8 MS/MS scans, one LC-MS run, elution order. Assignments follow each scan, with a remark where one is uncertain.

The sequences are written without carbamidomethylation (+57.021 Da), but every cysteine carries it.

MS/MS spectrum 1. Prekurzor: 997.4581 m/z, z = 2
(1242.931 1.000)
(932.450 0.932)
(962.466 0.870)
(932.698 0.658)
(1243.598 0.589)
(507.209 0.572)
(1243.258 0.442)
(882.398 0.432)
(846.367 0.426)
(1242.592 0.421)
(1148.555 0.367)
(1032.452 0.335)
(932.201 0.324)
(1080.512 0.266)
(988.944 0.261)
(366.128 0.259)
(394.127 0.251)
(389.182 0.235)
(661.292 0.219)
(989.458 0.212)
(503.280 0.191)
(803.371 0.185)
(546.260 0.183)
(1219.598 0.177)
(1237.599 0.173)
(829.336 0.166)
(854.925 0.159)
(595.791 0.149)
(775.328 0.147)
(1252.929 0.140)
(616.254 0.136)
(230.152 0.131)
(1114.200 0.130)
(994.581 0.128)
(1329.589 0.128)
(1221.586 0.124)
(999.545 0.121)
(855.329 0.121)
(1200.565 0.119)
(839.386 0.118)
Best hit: MVSDIN[Deamidated]NAWGCLEQVEK
ID confidence: 70%
Also possible: MVSDINN[Deamidated]AWGCLEQVEK, probability 5%
These differ only in where the modification sits.
Explained peaks (first sequence):
(1242.931 1.000) = unassigned
(932.450 0.932) = unassigned
(962.466 0.870) = y8
(932.698 0.658) = unassigned
(1243.598 0.589) = unassigned
(507.209 0.572) = unassigned
(1243.258 0.442) = unassigned
(882.398 0.432) = y15^2+
(846.367 0.426) = b8
(1242.592 0.421) = unassigned
(1148.555 0.367) = y9
(1032.452 0.335) = b9
(932.201 0.324) = unassigned
(1080.512 0.266) = unassigned
(988.944 0.261) = precursor-NH3^2+
(366.128 0.259) = unassigned
(394.127 0.251) = unassigned
(389.182 0.235) = unassigned
(661.292 0.219) = b6
(989.458 0.212) = unassigned
(503.280 0.191) = y4
(803.371 0.185) = unassigned
(546.260 0.183) = b5
(1219.598 0.177) = y10
(1237.599 0.173) = unassigned
(829.336 0.166) = b8-NH3
(854.925 0.159) = unassigned
(595.791 0.149) = unassigned
(775.328 0.147) = b7
(1252.929 0.140) = unassigned
(616.254 0.136) = unassigned
(230.152 0.131) = unassigned
(1114.200 0.130) = unassigned
(994.581 0.128) = unassigned
(1329.589 0.128) = unassigned
(1221.586 0.124) = unassigned
(999.545 0.121) = unassigned
(855.329 0.121) = unassigned
(1200.565 0.119) = unassigned
(839.386 0.118) = unassigned

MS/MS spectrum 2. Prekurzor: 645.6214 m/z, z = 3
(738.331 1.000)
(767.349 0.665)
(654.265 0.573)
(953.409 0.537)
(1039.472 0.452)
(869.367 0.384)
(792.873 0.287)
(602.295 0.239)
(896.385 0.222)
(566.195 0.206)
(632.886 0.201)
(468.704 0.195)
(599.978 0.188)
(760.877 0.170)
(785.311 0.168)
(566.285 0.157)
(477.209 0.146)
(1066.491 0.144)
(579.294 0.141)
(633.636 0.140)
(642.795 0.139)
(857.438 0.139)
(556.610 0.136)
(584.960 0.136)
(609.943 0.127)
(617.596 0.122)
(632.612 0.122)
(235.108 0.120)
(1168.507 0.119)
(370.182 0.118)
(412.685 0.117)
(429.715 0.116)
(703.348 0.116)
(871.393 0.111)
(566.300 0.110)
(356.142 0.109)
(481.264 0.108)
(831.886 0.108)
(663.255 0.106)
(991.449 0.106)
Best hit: ADHMAQIEGLMDDVDFK
ID confidence: 90%
Also possible: none
Formula: C82H127N21O29S2 | Mass error: -6.5 ppm | Species: Homo sapiens
Explained peaks:
(738.331 1.000) = y6
(767.349 0.665) = b7
(654.265 0.573) = b6
(953.409 0.537) = b9
(1039.472 0.452) = y9
(869.367 0.384) = y7
(792.873 0.287) = unassigned
(602.295 0.239) = unassigned
(896.385 0.222) = b8
(566.195 0.206) = unassigned
(632.886 0.201) = unassigned
(468.704 0.195) = unassigned
(599.978 0.188) = unassigned
(760.877 0.170) = unassigned
(785.311 0.168) = unassigned
(566.285 0.157) = unassigned
(477.209 0.146) = b9^2+
(1066.491 0.144) = b10
(579.294 0.141) = unassigned
(633.636 0.140) = unassigned
(642.795 0.139) = unassigned
(857.438 0.139) = unassigned
(556.610 0.136) = unassigned
(584.960 0.136) = unassigned
(609.943 0.127) = unassigned
(617.596 0.122) = unassigned
(632.612 0.122) = unassigned
(235.108 0.120) = unassigned
(1168.507 0.119) = y10
(370.182 0.118) = unassigned
(412.685 0.117) = unassigned
(429.715 0.116) = unassigned
(703.348 0.116) = unassigned
(871.393 0.111) = unassigned
(566.300 0.110) = unassigned
(356.142 0.109) = unassigned
(481.264 0.108) = unassigned
(831.886 0.108) = unassigned
(663.255 0.106) = unassigned
(991.449 0.106) = unassigned

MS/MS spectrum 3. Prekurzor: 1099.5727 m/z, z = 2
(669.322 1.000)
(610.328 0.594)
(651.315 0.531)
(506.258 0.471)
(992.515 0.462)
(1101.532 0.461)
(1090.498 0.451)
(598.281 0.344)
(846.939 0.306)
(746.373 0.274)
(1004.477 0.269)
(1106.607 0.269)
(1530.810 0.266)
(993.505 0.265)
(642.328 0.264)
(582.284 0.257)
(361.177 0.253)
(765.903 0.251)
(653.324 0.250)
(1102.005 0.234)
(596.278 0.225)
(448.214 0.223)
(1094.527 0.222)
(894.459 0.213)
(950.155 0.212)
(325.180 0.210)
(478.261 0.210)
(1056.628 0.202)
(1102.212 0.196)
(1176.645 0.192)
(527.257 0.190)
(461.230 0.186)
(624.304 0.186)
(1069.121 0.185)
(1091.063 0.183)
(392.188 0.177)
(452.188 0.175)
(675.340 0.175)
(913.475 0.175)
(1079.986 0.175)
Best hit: AASLYYPQQAIVFAQVSGER
ID confidence: 90%
Also possible: none
Formula: C100H152N26O30 | Mass error: +6.4 ppm | Species: Homo sapiens
Explained peaks:
(669.322 1.000) = b6
(610.328 0.594) = unassigned
(651.315 0.531) = b6-H2O
(506.258 0.471) = b5
(992.515 0.462) = y9
(1101.532 0.461) = unassigned
(1090.498 0.451) = unassigned
(598.281 0.344) = unassigned
(846.939 0.306) = y15^2+
(746.373 0.274) = y7
(1004.477 0.269) = b9-H2O
(1106.607 0.269) = unassigned
(1530.810 0.266) = unassigned
(993.505 0.265) = unassigned
(642.328 0.264) = unassigned
(582.284 0.257) = unassigned
(361.177 0.253) = y3
(765.903 0.251) = unassigned
(653.324 0.250) = unassigned
(1102.005 0.234) = unassigned
(596.278 0.225) = unassigned
(448.214 0.223) = y4
(1094.527 0.222) = unassigned
(894.459 0.213) = unassigned
(950.155 0.212) = unassigned
(325.180 0.210) = unassigned
(478.261 0.210) = a5
(1056.628 0.202) = unassigned
(1102.212 0.196) = unassigned
(1176.645 0.192) = y11
(527.257 0.190) = unassigned
(461.230 0.186) = unassigned
(624.304 0.186) = unassigned
(1069.121 0.185) = unassigned
(1091.063 0.183) = precursor-NH3^2+
(392.188 0.177) = unassigned
(452.188 0.175) = unassigned
(675.340 0.175) = y6
(913.475 0.175) = unassigned
(1079.986 0.175) = unassigned

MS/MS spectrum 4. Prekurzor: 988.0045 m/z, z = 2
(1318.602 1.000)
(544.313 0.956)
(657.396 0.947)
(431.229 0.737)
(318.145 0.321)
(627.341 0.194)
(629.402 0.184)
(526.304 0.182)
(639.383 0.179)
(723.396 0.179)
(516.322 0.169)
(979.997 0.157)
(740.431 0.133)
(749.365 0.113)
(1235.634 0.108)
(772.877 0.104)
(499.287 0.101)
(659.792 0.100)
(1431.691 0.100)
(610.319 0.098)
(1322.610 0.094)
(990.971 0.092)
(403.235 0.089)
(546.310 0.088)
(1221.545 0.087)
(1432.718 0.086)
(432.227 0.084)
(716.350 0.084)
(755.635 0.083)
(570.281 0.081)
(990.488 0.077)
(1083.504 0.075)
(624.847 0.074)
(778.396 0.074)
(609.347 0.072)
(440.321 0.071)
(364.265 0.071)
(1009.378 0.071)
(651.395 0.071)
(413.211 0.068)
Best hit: SMVILLPDDIEDESTGLK
ID confidence: 90%
Also possible: none
Formula: C85H143N19O32S | Mass error: +3.9 ppm | Species: Homo sapiens
Explained peaks:
(1318.602 1.000) = y12
(544.313 0.956) = b5
(657.396 0.947) = b6
(431.229 0.737) = b4
(318.145 0.321) = b3
(627.341 0.194) = unassigned
(629.402 0.184) = a6
(526.304 0.182) = b5-H2O
(639.383 0.179) = b6-H2O
(723.396 0.179) = unassigned
(516.322 0.169) = a5
(979.997 0.157) = unassigned
(740.431 0.133) = unassigned
(749.365 0.113) = y7
(1235.634 0.108) = unassigned
(772.877 0.104) = y14^2+
(499.287 0.101) = unassigned
(659.792 0.100) = y12^2+
(1431.691 0.100) = y13
(610.319 0.098) = unassigned
(1322.610 0.094) = unassigned
(990.971 0.092) = unassigned
(403.235 0.089) = a4
(546.310 0.088) = unassigned
(1221.545 0.087) = y11
(1432.718 0.086) = unassigned
(432.227 0.084) = unassigned
(716.350 0.084) = y13^2+
(755.635 0.083) = unassigned
(570.281 0.081) = unassigned
(990.488 0.077) = unassigned
(1083.504 0.075) = unassigned
(624.847 0.074) = unassigned
(778.396 0.074) = unassigned
(609.347 0.072) = unassigned
(440.321 0.071) = unassigned
(364.265 0.071) = unassigned
(1009.378 0.071) = unassigned
(651.395 0.071) = unassigned
(413.211 0.068) = unassigned

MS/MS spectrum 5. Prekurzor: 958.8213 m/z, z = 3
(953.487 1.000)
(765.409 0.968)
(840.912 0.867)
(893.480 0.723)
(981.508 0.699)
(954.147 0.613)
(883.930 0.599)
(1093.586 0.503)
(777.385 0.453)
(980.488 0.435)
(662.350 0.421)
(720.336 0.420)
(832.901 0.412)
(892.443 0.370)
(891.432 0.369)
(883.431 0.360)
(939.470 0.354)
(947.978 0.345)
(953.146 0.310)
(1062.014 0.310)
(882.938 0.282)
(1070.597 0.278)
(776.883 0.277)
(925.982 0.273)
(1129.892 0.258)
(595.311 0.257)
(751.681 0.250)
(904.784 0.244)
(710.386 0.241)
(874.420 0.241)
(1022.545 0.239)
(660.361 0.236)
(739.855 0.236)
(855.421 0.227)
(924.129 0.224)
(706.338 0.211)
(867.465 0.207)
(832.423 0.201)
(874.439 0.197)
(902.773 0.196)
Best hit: LGVTCIHIQN[Deamidated]GMNLQTLSQGLETFAK
ID confidence: 65%
Also possible: LGVTCIHIQNGMN[Deamidated]LQTLSQGLETFAK, probability 20%
These differ only in where the modification sits.
Explained peaks (first sequence):
(953.487 1.000) = precursor-NH3^3+ iso1
(765.409 0.968) = y7
(840.912 0.867) = b15^2+
(893.480 0.723) = y8
(981.508 0.699) = unassigned
(954.147 0.613) = unassigned
(883.930 0.599) = unassigned
(1093.586 0.503) = y10
(777.385 0.453) = b14^2+ iso1
(980.488 0.435) = y9
(662.350 0.421) = unassigned
(720.336 0.420) = b13^2+
(832.901 0.412) = unassigned
(892.443 0.370) = unassigned
(891.432 0.369) = b16^2+
(883.431 0.360) = unassigned
(939.470 0.354) = b17-NH3^2+
(947.978 0.345) = b17^2+
(953.146 0.310) = precursor-NH3^3+
(1062.014 0.310) = unassigned
(882.938 0.282) = b16-NH3^2+
(1070.597 0.278) = unassigned
(776.883 0.277) = b14^2+
(925.982 0.273) = unassigned
(1129.892 0.258) = unassigned
(595.311 0.257) = y5
(751.681 0.250) = unassigned
(904.784 0.244) = unassigned
(710.386 0.241) = unassigned
(874.420 0.241) = unassigned
(1022.545 0.239) = b9
(660.361 0.236) = unassigned
(739.855 0.236) = unassigned
(855.421 0.227) = unassigned
(924.129 0.224) = unassigned
(706.338 0.211) = unassigned
(867.465 0.207) = unassigned
(832.423 0.201) = y15-NH3^2+
(874.439 0.197) = unassigned
(902.773 0.196) = unassigned

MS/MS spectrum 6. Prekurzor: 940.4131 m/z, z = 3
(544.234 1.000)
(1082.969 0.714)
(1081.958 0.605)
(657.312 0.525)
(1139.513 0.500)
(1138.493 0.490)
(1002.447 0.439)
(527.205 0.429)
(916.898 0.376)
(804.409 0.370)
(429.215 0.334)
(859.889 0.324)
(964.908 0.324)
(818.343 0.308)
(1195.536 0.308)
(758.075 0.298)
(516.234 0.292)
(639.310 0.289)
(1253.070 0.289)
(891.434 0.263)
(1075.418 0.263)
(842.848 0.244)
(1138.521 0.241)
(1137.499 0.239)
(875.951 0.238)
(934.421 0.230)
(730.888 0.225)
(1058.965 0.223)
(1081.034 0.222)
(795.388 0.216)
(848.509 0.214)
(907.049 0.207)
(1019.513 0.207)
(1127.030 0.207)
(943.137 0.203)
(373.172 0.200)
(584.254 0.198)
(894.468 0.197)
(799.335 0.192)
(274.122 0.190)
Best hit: SN[Deamidated]GGNLLCAVDESNDHMLSVWDWAK
ID confidence: 75%
Also possible: none
Explained peaks:
(544.234 1.000) = b6
(1082.969 0.714) = unassigned
(1081.958 0.605) = y18^2+
(657.312 0.525) = b7
(1139.513 0.500) = unassigned
(1138.493 0.490) = unassigned
(1002.447 0.439) = unassigned
(527.205 0.429) = b6-NH3
(916.898 0.376) = y15^2+
(804.409 0.370) = y6
(429.215 0.334) = unassigned
(859.889 0.324) = unassigned
(964.908 0.324) = b18^2+
(818.343 0.308) = unassigned
(1195.536 0.308) = unassigned
(758.075 0.298) = unassigned
(516.234 0.292) = unassigned
(639.310 0.289) = b7-H2O
(1253.070 0.289) = unassigned
(891.434 0.263) = y7
(1075.418 0.263) = unassigned
(842.848 0.244) = b16^2+
(1138.521 0.241) = y19^2+
(1137.499 0.239) = unassigned
(875.951 0.238) = unassigned
(934.421 0.230) = precursor-H2O^3+
(730.888 0.225) = unassigned
(1058.965 0.223) = unassigned
(1081.034 0.222) = unassigned
(795.388 0.216) = unassigned
(848.509 0.214) = unassigned
(907.049 0.207) = unassigned
(1019.513 0.207) = unassigned
(1127.030 0.207) = unassigned
(943.137 0.203) = unassigned
(373.172 0.200) = unassigned
(584.254 0.198) = unassigned
(894.468 0.197) = unassigned
(799.335 0.192) = b8-H2O
(274.122 0.190) = unassigned

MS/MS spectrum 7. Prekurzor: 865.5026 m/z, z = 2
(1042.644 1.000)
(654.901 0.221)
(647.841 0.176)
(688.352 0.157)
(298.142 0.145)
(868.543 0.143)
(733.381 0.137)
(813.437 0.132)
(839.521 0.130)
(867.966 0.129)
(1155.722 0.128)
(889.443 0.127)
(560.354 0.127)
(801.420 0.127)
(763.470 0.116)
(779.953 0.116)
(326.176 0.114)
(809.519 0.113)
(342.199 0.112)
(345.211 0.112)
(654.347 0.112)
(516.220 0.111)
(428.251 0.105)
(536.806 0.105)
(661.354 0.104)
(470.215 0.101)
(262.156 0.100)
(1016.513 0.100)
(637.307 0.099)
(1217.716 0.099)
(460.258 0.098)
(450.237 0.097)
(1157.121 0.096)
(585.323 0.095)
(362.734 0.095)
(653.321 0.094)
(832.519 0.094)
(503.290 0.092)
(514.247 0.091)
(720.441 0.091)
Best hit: TATVDSLPLITASILSK
ID confidence: 60%
Also possible: none
Explained peaks:
(1042.644 1.000) = y10
(654.901 0.221) = unassigned
(647.841 0.176) = unassigned
(688.352 0.157) = b7
(298.142 0.145) = unassigned
(868.543 0.143) = unassigned
(733.381 0.137) = unassigned
(813.437 0.132) = unassigned
(839.521 0.130) = unassigned
(867.966 0.129) = unassigned
(1155.722 0.128) = y11
(889.443 0.127) = unassigned
(560.354 0.127) = unassigned
(801.420 0.127) = unassigned
(763.470 0.116) = unassigned
(779.953 0.116) = unassigned
(326.176 0.114) = unassigned
(809.519 0.113) = unassigned
(342.199 0.112) = unassigned
(345.211 0.112) = unassigned
(654.347 0.112) = unassigned
(516.220 0.111) = unassigned
(428.251 0.105) = unassigned
(536.806 0.105) = unassigned
(661.354 0.104) = unassigned
(470.215 0.101) = unassigned
(262.156 0.100) = unassigned
(1016.513 0.100) = unassigned
(637.307 0.099) = unassigned
(1217.716 0.099) = unassigned
(460.258 0.098) = unassigned
(450.237 0.097) = unassigned
(1157.121 0.096) = unassigned
(585.323 0.095) = unassigned
(362.734 0.095) = unassigned
(653.321 0.094) = unassigned
(832.519 0.094) = y8
(503.290 0.092) = unassigned
(514.247 0.091) = unassigned
(720.441 0.091) = unassigned

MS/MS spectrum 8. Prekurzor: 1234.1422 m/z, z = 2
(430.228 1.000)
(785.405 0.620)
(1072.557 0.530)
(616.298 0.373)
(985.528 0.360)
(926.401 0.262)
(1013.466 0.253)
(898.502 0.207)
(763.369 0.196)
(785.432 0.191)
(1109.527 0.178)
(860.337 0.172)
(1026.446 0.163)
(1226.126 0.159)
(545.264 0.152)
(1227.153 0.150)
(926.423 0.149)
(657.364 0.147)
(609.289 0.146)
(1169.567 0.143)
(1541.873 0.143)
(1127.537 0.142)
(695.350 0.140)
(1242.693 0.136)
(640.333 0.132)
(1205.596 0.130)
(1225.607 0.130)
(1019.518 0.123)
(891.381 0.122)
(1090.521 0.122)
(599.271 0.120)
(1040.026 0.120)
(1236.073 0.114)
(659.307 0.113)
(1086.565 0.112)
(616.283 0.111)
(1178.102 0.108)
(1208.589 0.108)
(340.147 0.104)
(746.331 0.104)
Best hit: TNLESAFYSIVGLSSLGAQVPDAK
ID confidence: 99%
Also possible: none
Formula: C110H175N27O37 | Mass error: +2.3 ppm | Species: Homo sapiens
Explained peaks:
(430.228 1.000) = y4
(785.405 0.620) = y8
(1072.557 0.530) = y11
(616.298 0.373) = b6
(985.528 0.360) = y10
(926.401 0.262) = unassigned
(1013.466 0.253) = b9
(898.502 0.207) = y9
(763.369 0.196) = b7
(785.432 0.191) = unassigned
(1109.527 0.178) = b10-NH3
(860.337 0.172) = unassigned
(1026.446 0.163) = unassigned
(1226.126 0.159) = unassigned
(545.264 0.152) = b5
(1227.153 0.150) = unassigned
(926.423 0.149) = b8
(657.364 0.147) = y6
(609.289 0.146) = unassigned
(1169.567 0.143) = unassigned
(1541.873 0.143) = y16
(1127.537 0.142) = unassigned
(695.350 0.140) = unassigned
(1242.693 0.136) = y13
(640.333 0.132) = y6-NH3
(1205.596 0.130) = unassigned
(1225.607 0.130) = b11
(1019.518 0.123) = unassigned
(891.381 0.122) = unassigned
(1090.521 0.122) = unassigned
(599.271 0.120) = b6-NH3
(1040.026 0.120) = unassigned
(1236.073 0.114) = unassigned
(659.307 0.113) = unassigned
(1086.565 0.112) = unassigned
(616.283 0.111) = unassigned
(1178.102 0.108) = unassigned
(1208.589 0.108) = b11-NH3
(340.147 0.104) = unassigned
(746.331 0.104) = b7-NH3

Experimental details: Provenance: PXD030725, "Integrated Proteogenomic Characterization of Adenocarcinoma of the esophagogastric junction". The biological source of the sample is Homo sapiens. Conditions of this sample: material: esophagogastric junction tissue. The peptides result from digestion with trypsin. Acquisition instrument: autoflex.